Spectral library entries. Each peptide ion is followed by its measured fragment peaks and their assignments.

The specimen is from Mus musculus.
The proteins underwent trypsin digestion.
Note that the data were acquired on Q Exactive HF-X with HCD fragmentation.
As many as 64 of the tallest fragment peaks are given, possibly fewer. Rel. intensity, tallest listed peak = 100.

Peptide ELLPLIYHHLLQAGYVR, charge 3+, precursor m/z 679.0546
159.092 12%
171.149 21%
175.119 28% [y1]
183.149 46% [internal LP-CO]
197.128 22%
199.180 12%
201.123 18%
211.144 47% [internal LP]
215.139 100% [a2]
225.123 17% [b2-H2O]
243.134 77% [b2]
301.128 12% [internal YH]
314.170 11%
324.228 21% [internal LLP]
333.189 4%
381.210 7%
414.212 6% [internal IYH]
438.189 6% [internal YHH]
459.295 6%
485.274 6%
487.287 6%
494.273 11% [y4]
528.802 15% [y9++]
533.304 13%
560.650 13% [y14+++]
565.316 17%
597.334 20% [y10++]
624.354 16% [internal PLIYH]
693.367 30% [y6]
735.405 26% [y12++]
737.330 21%
761.408 18% [internal PLIYHH]
791.943 18% [y13++]
806.451 39% [y7]
840.473 86% [y14++]
897.516 15%
909.477 7%
919.533 40% [y8]
930.416 6%
947.479 10%
1046.549 17%
1047.533 7%
1056.595 54% [y9]
1066.653 6%
1158.498 7%
1159.531 5%
1161.563 6%
1193.653 20% [y10]
1356.724 13% [y11]
1469.783 4%
Assignment confidence: very high